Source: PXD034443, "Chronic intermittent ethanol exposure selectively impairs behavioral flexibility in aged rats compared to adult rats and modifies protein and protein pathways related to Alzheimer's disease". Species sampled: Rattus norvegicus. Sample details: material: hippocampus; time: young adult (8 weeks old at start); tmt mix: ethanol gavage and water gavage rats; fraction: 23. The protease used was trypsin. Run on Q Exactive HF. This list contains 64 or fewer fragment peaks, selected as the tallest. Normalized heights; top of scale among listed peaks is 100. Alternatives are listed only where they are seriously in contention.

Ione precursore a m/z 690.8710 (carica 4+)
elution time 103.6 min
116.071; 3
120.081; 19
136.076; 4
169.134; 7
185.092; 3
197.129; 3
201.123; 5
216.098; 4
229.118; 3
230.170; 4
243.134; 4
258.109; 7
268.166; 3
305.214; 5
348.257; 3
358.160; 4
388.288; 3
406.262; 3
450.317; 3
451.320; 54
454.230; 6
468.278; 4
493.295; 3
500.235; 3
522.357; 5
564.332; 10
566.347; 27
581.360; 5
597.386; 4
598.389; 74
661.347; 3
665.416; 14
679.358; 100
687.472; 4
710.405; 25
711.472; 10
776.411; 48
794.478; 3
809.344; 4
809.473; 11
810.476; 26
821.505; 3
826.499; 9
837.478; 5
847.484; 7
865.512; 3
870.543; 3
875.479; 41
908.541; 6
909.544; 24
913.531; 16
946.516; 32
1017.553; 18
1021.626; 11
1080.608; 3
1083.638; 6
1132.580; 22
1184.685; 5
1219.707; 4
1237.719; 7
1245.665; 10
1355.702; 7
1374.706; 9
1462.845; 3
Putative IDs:
* [TMTpro]-TSADPVAADLEMATGLSDIFK[TMTpro] - 99%
Modifications: a TMTpro tag on the N-terminus and a TMTpro tag on K21 | Mass error: +0.0 ppm | Explained intensity: 72% | Protein: Coiled-coil domain-containing protein 127 (Ccdc127, Q6PEB9) | Location: 194-214 | Organism: Rattus norvegicus | Neutral mass: 2759.455 Da
Ions assigned:
116.071; 3 <?>
120.081; 19 <immonium F>
136.076; 4 <?>
169.134; 7 <int PV-CO>
185.092; 3 <?>
197.129; 3 <int PV>
201.123; 5 <int LS>
216.098; 4 <?>
229.118; 3 <int DL>
230.170; 4 <?>
243.134; 4 <int LE>
258.109; 7 <int AAD>
268.166; 3 <int PVA>
305.214; 5 <intact tag>
348.257; 3 <?>
358.160; 4 <int DLE>
388.288; 3 <?>
406.262; 3 <b1>
450.317; 3 <?>
451.320; 54 <y1>
454.230; 6 <int PVAAD>
468.278; 4 <?>
493.295; 3 <b2>
500.235; 3 <?>
522.357; 5 <?>
564.332; 10 <b3>
566.347; 27 <?>
581.360; 5 <y2-NH3>
597.386; 4 <?>
598.389; 74 <y2>
661.347; 3 <b4-H2O>
665.416; 14 <?>
679.358; 100 <b4>
687.472; 4 <?>
710.405; 25 <?>
711.472; 10 <y3>
776.411; 48 <b5>
794.478; 3 <?>
809.344; 4 <?>
809.473; 11 <y4-NH3>
810.476; 26 <?>
821.505; 3 <?>
826.499; 9 <y4>
837.478; 5 <?>
847.484; 7 <a6>
865.512; 3 <?>
870.543; 3 <?>
875.479; 41 <b6>
908.541; 6 <?>
909.544; 24 <?>
913.531; 16 <y5>
946.516; 32 <b7>
1017.553; 18 <b8>
1021.626; 11 <?>
1080.608; 3 <?>
1083.638; 6 <y7>
1132.580; 22 <b9>
1184.685; 5 <y8>
1219.707; 4 <?>
1237.719; 7 <y9-H2O>
1245.665; 10 <b10>
1355.702; 7 <?>
1374.706; 9 <b11>
1462.845; 3 <?>